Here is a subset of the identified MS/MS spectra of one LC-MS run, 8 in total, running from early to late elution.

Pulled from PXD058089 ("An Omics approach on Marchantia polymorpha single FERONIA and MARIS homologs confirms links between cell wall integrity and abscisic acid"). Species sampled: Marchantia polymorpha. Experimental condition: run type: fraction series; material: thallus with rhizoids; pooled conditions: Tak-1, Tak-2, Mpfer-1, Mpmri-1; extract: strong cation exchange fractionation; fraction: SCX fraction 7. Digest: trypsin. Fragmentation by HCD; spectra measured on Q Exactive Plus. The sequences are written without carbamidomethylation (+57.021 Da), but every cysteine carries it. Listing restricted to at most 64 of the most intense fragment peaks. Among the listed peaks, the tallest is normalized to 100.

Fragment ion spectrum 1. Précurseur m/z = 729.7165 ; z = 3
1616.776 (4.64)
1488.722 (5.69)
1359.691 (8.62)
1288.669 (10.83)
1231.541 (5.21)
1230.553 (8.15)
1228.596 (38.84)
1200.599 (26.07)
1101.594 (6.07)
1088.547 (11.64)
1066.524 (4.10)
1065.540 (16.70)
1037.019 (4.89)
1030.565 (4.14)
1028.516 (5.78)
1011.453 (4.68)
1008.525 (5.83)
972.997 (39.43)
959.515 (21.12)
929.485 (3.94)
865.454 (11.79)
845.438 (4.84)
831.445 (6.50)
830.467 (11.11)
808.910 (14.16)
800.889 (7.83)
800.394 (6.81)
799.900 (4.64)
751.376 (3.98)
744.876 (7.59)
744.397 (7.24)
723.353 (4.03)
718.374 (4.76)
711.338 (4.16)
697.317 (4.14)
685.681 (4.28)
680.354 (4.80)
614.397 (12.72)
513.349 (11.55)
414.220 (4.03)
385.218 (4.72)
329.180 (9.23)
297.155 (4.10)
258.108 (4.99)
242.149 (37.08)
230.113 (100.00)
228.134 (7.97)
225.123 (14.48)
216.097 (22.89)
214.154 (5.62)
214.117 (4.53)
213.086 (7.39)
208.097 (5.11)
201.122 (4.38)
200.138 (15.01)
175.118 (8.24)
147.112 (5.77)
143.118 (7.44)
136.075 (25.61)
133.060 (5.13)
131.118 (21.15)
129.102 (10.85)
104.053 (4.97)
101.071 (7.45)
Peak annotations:
ion	m/z
y1	147.112
y4	513.349
y5	614.397
y7	830.467
y8	959.515
y9	1088.547
y11	1288.669
y12	1359.691
y12 2+	680.354
y13 2+	744.876
y14 2+	808.910
y15 2+	865.454
y16 2+	929.485
y17 2+	972.997
y18 2+	1037.019
b2	242.149
b3	329.180
y1-H2O	129.102
y3-NH3 2+	200.138
y14-H2O 2+	799.900
y14-NH3 2+	800.394
y18-NH3 2+	1028.516
b2-NH3	225.123
a2	214.154
imm Q	101.071
y14-NH3 2+ 13C	800.889
Interpretation: IQSQIQEASLEETDTPLRK via the M+1 peak
Conf.: high
Alternatives: none
Chemical formula: C92H156N26O35 | Matched intensity: 42% | Backbone bonds with an ion: 14 of 18 | Protein: P-type Ca(2+) transporter (AXG93_2139s1060, A0A176WLQ4) | Location: 237-255 | Protein's organism: Marchantia polymorpha

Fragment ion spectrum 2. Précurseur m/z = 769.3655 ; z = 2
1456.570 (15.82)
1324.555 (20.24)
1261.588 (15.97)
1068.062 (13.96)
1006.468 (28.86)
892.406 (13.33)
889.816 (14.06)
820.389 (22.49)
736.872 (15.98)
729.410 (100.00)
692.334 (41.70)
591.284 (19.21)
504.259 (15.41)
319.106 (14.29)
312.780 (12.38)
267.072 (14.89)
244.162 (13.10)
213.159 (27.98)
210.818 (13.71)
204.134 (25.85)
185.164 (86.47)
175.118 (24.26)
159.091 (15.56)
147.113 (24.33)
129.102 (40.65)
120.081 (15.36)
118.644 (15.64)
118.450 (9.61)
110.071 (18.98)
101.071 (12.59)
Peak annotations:
ion	m/z
y1	147.113
y2	204.134
y5	504.259
y6	591.284
y7	692.334
y8	820.389
y9	1006.468
y12	1324.555
b2	213.159
y1-H2O	129.102
a2	185.164
internal NGM(ox)	319.106
imm Q	101.071
imm W	159.091
Interpretation: VINGM(ox)WQTSGGWGK via the M+1 peak
Conf.: fairly high
Alternatives: none
Chemical formula: C68H101N19O20S | Matched intensity: 55% | Backbone bonds with an ion: 8 of 13

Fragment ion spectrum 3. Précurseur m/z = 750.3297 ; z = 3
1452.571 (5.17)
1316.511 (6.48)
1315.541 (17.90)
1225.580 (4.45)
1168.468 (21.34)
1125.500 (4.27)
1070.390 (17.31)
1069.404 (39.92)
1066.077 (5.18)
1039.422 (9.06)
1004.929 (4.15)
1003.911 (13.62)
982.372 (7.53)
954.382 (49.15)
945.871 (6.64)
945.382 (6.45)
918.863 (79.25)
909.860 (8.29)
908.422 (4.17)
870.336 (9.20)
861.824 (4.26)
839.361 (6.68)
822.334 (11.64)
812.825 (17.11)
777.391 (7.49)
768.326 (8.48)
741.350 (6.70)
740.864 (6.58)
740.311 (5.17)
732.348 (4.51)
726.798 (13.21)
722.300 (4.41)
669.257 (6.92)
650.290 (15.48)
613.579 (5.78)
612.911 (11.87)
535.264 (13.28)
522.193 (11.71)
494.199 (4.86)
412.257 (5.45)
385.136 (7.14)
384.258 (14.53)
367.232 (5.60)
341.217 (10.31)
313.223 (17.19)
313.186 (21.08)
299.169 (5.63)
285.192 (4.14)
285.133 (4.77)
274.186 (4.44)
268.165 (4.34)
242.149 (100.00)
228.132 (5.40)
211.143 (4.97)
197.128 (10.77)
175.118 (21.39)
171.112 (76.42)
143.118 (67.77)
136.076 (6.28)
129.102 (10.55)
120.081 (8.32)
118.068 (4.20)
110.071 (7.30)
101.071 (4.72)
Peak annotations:
ion	m/z
y1	175.118
y2	274.186
y4	535.264
y5	650.290
y7	822.334
y8	982.372
y9	1069.404
y10	1168.468
y11	1315.541
y12 2+	726.798
y14 2+	812.825
y15 2+	870.336
y16 2+	918.863
y17 2+	954.382
y18 2+	1003.911
b2	171.112
b3	242.149
b4	341.217
b5	412.257
y15-NH3 2+	861.824
y16-H2O 2+	909.860
y17-H2O 2+	945.382
y17-NH3 2+	945.871
a2	143.118
a4	313.223
a5	384.258
internal VAP	268.165
internal HF	285.133
internal PDGD	385.136
internal PDGDH	522.193
internal PDGDHF	669.257
imm H	110.071
imm F	120.081
Interpretation: GLAVAPDGDHFVSCGDDCTVR via the M+1 peak
Conf.: high
Alternatives: none
Chemical formula: C92H142N28O34S2 | Matched intensity: 76% | Backbone bonds with an ion: 16 of 20 | Protein: DDB1- and CUL4-associated factor 13 (AXG93_3256s1770, A0A176VJ80) | Location: 114-134 | Protein's organism: Marchantia polymorpha

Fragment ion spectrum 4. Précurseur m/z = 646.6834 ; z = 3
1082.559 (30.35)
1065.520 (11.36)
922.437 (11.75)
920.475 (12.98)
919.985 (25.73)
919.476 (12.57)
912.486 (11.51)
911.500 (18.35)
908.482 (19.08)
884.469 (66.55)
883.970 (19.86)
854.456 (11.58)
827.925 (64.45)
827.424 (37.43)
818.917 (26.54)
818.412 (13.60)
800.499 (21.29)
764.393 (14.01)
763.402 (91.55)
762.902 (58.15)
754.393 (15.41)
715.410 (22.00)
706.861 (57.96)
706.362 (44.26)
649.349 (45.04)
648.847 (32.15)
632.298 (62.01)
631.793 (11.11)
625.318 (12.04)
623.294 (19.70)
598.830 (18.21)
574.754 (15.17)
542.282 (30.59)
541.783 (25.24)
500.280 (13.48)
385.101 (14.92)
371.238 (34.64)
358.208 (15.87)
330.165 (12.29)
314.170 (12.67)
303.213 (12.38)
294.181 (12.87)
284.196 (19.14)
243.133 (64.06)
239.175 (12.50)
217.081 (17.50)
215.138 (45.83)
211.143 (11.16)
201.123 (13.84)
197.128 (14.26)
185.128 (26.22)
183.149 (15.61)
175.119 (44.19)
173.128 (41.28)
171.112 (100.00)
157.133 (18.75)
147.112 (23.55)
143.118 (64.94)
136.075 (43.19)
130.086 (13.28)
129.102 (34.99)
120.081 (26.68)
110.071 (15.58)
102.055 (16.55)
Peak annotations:
ion	m/z
y1	175.119
y3	371.238
y4	500.280
y8	911.500
y10	1082.559
y10 2+	541.783
y12 2+	648.847
y13 2+	706.362
y14 2+	762.902
y15 2+	827.424
y16 2+	883.970
y17 2+	919.476
b2	171.112
b3	284.196
y10-NH3	1065.520
y14-NH3 2+	754.393
y15-H2O 2+	818.412
y15-NH3 2+	818.917
a2	143.118
internal ALE	314.170
internal LDT	330.165
imm E	102.055
y10 2+ 13C	542.282
y12 2+ 13C	649.349
y13 2+ 13C	706.861
y14 2+ 13C	763.402
y15 2+ 13C	827.925
y16 2+ 13C	884.469
y17 2+ 13C	919.985
Interpretation: VALELDTLGNGPEKEPVR via the M+1 peak
Conf.: high
Alternatives: none
Chemical formula: C84H141N23O29 | Matched intensity: 58% | Backbone bonds with an ion: 11 of 17 | Protein: Protein CHUP1, chloroplastic (AXG93_1593s1130, A0A176WMQ7) | Location: 990-1007 | Protein's organism: Marchantia polymorpha

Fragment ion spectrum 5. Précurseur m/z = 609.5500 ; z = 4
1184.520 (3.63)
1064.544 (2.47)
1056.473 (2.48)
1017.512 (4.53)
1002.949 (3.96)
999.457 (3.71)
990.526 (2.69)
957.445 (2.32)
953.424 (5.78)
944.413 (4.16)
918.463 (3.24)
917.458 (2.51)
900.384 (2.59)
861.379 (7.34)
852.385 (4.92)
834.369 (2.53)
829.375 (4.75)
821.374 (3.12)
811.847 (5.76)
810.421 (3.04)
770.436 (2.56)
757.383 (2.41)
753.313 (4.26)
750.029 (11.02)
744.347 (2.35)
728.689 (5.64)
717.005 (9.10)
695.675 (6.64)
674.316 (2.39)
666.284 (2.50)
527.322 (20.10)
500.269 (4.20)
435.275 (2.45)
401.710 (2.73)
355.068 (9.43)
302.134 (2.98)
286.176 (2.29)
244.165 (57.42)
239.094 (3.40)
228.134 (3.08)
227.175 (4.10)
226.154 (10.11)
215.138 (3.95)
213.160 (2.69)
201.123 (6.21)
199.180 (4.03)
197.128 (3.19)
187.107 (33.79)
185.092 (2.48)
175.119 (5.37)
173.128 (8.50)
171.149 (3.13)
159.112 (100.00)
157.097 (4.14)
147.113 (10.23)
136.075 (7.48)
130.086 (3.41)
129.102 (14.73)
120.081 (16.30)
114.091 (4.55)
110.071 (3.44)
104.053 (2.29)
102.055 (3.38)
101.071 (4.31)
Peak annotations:
ion	m/z
y1	147.113
y2	244.165
y5	527.322
y7	770.436
y9	1064.544
y18 3+	674.316
y20 3+	717.005
y21 3+	750.029
b2	187.107
b3	286.176
b9	852.385
b19 2+	1002.949
y1-H2O	129.102
y1-NH3	130.086
y2-H2O	226.154
b9-H2O	834.369
a2	159.112
internal VG	157.097
internal PS	185.092
internal VP	197.128
internal VGA	228.134
internal DSV	302.134
imm Q	101.071
imm M	104.053
imm H	110.071
imm F	120.081
Interpretation: SVVGAADHDSVFGQFM(ox)KDPSVPK via the M+1 peak
Conf.: fairly high
Alternatives: none
Chemical formula: C107H164N28O35S | Matched intensity: 67% | Backbone bonds with an ion: 10 of 22

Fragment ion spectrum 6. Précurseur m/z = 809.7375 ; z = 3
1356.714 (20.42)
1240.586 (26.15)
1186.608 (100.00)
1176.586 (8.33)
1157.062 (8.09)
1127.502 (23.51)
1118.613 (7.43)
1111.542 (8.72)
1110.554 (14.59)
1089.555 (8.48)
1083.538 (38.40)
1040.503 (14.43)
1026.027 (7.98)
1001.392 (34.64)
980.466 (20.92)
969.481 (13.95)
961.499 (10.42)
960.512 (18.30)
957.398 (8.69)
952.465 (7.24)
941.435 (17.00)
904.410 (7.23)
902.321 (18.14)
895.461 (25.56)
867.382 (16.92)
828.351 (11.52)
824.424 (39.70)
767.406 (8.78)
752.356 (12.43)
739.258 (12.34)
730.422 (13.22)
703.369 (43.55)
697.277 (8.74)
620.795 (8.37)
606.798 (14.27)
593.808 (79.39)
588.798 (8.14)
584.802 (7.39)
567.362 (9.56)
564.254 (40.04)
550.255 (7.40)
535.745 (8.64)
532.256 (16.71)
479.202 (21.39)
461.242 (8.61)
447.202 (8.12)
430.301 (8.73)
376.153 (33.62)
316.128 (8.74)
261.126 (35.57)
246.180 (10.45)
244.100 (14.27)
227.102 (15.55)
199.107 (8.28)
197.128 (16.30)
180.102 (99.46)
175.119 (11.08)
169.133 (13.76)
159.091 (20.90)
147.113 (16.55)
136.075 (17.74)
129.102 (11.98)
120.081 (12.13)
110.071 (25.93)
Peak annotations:
ion	m/z
y1	147.113
y2	246.180
y4	430.301
y5	567.362
y6	730.422
y8	960.512
y9	1089.555
y10	1186.608
y10 2+	593.808
y12	1356.714
y17 2+	969.481
y18 2+	1026.027
y19 2+	1083.538
y20 2+	1157.062
b2	261.126
b3	376.153
b8	957.398
b8 2+	479.202
b9 2+	535.745
b10	1127.502
b10 2+	564.254
b11	1240.586
b11 2+	620.795
y1-H2O	129.102
y10-H2O 2+	584.802
b2-CH4SO	197.128
b11-CH4SO	1176.586
internal PE-CO	199.107
internal PE	227.102
imm H	110.071
imm Y	136.075
Interpretation: LM(ox)DIDSEHLGIPETEYHAIVK via the M+1 peak
Conf.: high
Alternatives: none
Chemical formula: C107H168N26O36S | Matched intensity: 53% | Backbone bonds with an ion: 15 of 20 | Protein: DNA sliding clamp PCNA (AXG93_1823s1010, A0A176VWJ6) | Location: 259-279 | Protein's organism: Marchantia polymorpha

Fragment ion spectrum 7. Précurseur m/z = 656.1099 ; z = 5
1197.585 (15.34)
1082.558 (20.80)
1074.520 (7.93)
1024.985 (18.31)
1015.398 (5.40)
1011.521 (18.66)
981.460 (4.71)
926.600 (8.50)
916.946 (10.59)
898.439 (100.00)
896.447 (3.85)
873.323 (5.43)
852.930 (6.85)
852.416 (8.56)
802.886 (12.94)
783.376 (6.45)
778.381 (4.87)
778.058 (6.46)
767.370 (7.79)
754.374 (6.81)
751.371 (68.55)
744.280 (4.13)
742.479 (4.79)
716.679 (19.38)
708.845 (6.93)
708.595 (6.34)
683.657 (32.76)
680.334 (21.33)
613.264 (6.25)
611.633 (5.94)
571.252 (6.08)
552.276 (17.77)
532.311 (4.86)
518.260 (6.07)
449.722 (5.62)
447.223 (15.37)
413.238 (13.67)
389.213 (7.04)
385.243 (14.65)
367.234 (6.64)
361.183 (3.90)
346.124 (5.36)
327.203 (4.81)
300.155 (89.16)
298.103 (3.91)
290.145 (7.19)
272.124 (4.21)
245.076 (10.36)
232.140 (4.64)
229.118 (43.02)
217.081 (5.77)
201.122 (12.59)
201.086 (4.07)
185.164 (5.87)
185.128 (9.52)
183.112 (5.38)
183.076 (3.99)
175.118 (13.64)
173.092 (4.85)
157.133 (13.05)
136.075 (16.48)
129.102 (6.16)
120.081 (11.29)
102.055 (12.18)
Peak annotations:
ion	m/z
y1	175.118
y2	232.140
y3	361.183
y5	613.264
y7	783.376
y8	896.447
y13 2+	767.370
y14 2+	802.886
y15 2+	852.416
y16 2+	916.946
y16 3+	611.633
y17 2+	981.460
y18 2+	1024.985
y18 3+	683.657
y19 2+	1074.520
y19 3+	716.679
y20 3+	754.374
y21 3+	778.058
b2	201.086
b7	744.280
b8	873.323
b10	1015.398
b2-H2O	183.076
b3-H2O	298.103
a1	102.055
a2	173.092
internal AEA	272.124
internal EVA	300.155
internal SEE	346.124
internal EIVA	413.238
internal PMAEAA	571.252
Interpretation: EADEPMAEAAIVSEEVANEKHEIVAHDEGR via the M+1 peak
Conf.: high
Alternatives: none
Chemical formula: C136H215N39O53S | Matched intensity: 40% | Backbone bonds with an ion: 18 of 29 | Protein: SAP domain-containing protein (AXG93_4363s1020, A0A176W2N2) | Location: 224-253 | Protein's organism: Marchantia polymorpha

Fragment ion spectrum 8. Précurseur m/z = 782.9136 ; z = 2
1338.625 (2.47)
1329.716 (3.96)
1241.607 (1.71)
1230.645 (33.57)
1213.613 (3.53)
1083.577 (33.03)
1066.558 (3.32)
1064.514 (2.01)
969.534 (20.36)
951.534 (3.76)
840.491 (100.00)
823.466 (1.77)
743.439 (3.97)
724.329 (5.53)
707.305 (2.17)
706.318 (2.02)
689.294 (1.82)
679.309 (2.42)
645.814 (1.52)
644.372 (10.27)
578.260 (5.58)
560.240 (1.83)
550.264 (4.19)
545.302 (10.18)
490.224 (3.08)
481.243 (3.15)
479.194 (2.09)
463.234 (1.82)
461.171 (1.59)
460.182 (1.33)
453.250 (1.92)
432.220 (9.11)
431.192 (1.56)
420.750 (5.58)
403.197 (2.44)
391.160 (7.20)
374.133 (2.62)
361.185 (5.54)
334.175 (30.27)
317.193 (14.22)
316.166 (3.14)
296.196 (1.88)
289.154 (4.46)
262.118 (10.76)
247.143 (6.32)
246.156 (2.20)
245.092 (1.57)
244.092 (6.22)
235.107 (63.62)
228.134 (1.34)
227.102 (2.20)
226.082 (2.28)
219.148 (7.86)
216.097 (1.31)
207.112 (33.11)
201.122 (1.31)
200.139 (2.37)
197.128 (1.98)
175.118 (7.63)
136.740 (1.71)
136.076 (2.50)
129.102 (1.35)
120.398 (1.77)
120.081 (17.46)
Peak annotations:
ion	m/z
y1	175.118
y2	246.156
y3	317.193
y4	432.220
y5	545.302
y6	644.372
y7	743.439
y8	840.491
y8 2+	420.750
y9	969.534
y10	1083.577
y11	1230.645
y12	1329.716
b2	235.107
b3	334.175
b4	481.243
b6	724.329
y8-NH3	823.466
y10-NH3	1066.558
y11-NH3	1213.613
b3-H2O	316.166
b4-H2O	463.234
b5-NH3	578.260
b6-H2O	706.318
b6-NH3	707.305
a2	207.112
a4	453.250
internal PV	197.128
internal NE-CO	216.097
internal FV-CO	219.148
internal NE-H2O	226.082
internal EP	227.102
internal NE	244.092
internal FV	247.143
internal FN	262.118
internal PVV	296.196
internal VFN	361.185
internal FNE	391.160
imm F	120.081
Interpretation: SFVFNEPVVIDAAR via the M+1 peak
Conf.: high
Alternatives: none
Chemical formula: C72H110N18O21 | Matched intensity: 90% | Backbone bonds with an ion: 12 of 13 | Protein: MHD domain-containing protein (AXG93_1962s1760, A0A176WE10) | Location: 134-147 | Protein's organism: Marchantia polymorpha